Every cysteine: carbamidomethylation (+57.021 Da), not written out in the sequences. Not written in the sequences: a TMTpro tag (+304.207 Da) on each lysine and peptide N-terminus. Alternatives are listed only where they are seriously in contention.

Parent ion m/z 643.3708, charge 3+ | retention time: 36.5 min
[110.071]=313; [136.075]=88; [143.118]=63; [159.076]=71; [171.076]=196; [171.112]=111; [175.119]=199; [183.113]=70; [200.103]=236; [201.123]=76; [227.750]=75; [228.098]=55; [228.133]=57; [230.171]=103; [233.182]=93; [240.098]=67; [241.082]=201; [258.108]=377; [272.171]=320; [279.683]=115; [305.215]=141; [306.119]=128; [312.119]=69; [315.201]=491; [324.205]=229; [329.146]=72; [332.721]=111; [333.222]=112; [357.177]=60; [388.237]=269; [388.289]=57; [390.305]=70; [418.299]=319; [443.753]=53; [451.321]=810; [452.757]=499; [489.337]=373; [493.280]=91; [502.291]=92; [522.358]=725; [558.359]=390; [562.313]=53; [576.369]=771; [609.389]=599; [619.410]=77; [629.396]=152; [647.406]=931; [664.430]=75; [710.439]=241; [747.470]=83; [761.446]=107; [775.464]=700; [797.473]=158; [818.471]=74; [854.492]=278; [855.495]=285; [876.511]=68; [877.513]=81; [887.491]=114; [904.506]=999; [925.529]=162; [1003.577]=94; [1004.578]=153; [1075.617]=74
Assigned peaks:
904.506 → b6
647.406 → b4
451.321 → y1
576.369 → b3
522.358 → y2
775.464 → b5
609.389 → y3
558.359 → b3-H2O
258.108 → int. QE
489.337 → b2
418.299 → b1
855.495 → y6 13C
854.492 → y6
710.439 → y4
200.103 → int. AQ
925.529 → y7
797.473 → y5
629.396 → b4-H2O
305.215 → intact tag
171.112 → int. VA
1003.577 → b7
747.470 → a5
619.410 → a4
329.146 → int. AQE
159.076 → int. AS
390.305 → a1
876.511 → a6
240.098 → int. QE-H2O
143.118 → int. VA-CO
357.177 → int. QEV
228.133 → int. VAG
Possible identities:
#1 LASAQEVAGSTSAK | 99%
Chemical formula: C70[13C]14H144N18[15N]4O28; Theoretical neutral mass: 1927.0872 Da; Intensity explained: 66%; Backbone bonds with an ion: 13 of 13; Source protein: UPF0688 protein C1orf174 (C1orf174, Q8IYL3); Position in protein: 26-39; Measured neutral mass: 1927.091 Da; Order not shown by the fragments: none

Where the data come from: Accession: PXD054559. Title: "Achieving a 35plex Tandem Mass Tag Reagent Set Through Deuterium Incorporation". The specimen is from Homo sapiens. Conditions of this sample: material: cells. The peptides come from proteins digested with trypsin. Fragmentation method: HCD.